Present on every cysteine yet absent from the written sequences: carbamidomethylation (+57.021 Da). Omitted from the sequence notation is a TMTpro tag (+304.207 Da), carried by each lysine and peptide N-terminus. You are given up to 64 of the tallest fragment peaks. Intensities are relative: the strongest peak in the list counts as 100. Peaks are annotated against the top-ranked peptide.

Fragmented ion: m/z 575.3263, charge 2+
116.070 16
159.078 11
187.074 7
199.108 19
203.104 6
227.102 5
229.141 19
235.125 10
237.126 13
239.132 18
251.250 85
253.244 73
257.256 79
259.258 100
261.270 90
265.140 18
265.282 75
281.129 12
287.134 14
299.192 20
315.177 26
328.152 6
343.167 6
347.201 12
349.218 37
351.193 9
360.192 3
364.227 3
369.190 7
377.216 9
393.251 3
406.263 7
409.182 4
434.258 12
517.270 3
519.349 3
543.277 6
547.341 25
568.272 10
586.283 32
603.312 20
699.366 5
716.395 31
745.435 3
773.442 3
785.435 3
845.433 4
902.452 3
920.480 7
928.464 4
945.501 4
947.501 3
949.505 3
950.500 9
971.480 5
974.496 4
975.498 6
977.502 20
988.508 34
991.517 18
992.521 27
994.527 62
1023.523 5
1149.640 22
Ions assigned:
m/z 586.28: y5-NH3
m/z 716.40: y6
m/z 547.34: b2
m/z 1149.64: parent
m/z 603.31: y5
m/z 434.26: b1
m/z 377.22: y3
m/z 406.26: a1
m/z 699.37: y6-NH3
m/z 519.35: a2
m/z 773.44: b4
m/z 360.19: y3-NH3
Candidate sequences:
1. EIPETTR (confidence 75%)
2. another sequence or form (confidence 25%)

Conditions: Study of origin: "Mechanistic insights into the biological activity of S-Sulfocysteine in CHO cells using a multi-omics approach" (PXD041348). This one is from Cricetulus griseus. Sample details: run type: fraction series; strain: CHO-K1 GS; material: cells; extract: tryptic peptides, high pH reversed-phase fraction; fraction: fraction 1. The digestion used trypsin. Instrument: timsTOF Pro.